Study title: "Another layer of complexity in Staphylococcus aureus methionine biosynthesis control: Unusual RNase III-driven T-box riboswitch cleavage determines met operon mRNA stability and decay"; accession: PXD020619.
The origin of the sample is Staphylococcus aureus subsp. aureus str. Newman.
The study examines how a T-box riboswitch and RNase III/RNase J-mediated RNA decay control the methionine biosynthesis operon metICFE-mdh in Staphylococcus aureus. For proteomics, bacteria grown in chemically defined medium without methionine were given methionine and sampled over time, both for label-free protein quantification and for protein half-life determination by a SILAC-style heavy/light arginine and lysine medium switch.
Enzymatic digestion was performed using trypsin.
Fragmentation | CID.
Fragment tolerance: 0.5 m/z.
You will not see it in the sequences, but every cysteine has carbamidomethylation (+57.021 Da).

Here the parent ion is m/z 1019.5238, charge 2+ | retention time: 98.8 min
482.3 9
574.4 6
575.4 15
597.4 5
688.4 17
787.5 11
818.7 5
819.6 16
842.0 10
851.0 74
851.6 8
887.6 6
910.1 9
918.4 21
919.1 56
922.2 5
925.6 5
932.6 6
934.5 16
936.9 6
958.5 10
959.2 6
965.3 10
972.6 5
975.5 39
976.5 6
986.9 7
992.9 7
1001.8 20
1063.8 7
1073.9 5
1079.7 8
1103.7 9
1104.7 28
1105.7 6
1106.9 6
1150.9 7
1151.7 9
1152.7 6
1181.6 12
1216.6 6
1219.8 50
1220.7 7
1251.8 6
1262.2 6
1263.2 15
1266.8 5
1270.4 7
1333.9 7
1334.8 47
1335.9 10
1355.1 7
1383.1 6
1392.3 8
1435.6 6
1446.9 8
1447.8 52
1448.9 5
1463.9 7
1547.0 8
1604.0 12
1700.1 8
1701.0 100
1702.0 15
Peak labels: 575.4 (y4), 688.4 (y5 +L), 787.5 (y6 +V), 918.4 (y7 +M), 975.5 (y8 +G), 1104.7 (y9 +E), 1219.8 (y10 +D), 1334.8 (y11 +D), 1447.8 (y12 +L), 1547.0 (y13 +V), 1604.0 (y14 +G), 1701.0 (y15 +P), 851.0 (y15(2+)), 919.1 (y16(2+) +K(+8)), 819.6 (b8), 934.5 (b9 +D), 1063.8 (b10 +E), 1251.8 (b12 +GM), 1463.9 (b14 +VL), 958.5 (y8-NH3), 842.0 (y15-H2O(2+)), 910.1 (y16-H2O(2+)), 574.4 (b6-NH3), 1103.7 (b11-NH3), 1333.9 (b13-NH3), 1446.9 (b14-NH3), 976.5 (y8 M+1), 1105.7 (y9 M+1), 1220.7 (y10 M+1), 1335.9 (y11 M+1), 1448.9 (y12 M+1), 1702.0 (y15 M+1)
Leading candidate: SNK(+8)PGVLDDEGMVLYLNR(+10) [0.85]; else SNK(+8)PGVIDDEGMVLYLNR(+10) [0.15]
Leucine and isoleucine cannot be told apart here.
Mods: a heavy SILAC label on K3 and a heavy SILAC label on R18 | Calculated monoisotopic mass: 2037.0320 Da | Cleavages seen: 13 of 17 | From protein: Staphylococcal tandem lipoprotein (lpl9nm, A0A0H3K710) | Taxon: Staphylococcus aureus | Measured neutral mass: 2037.033 Da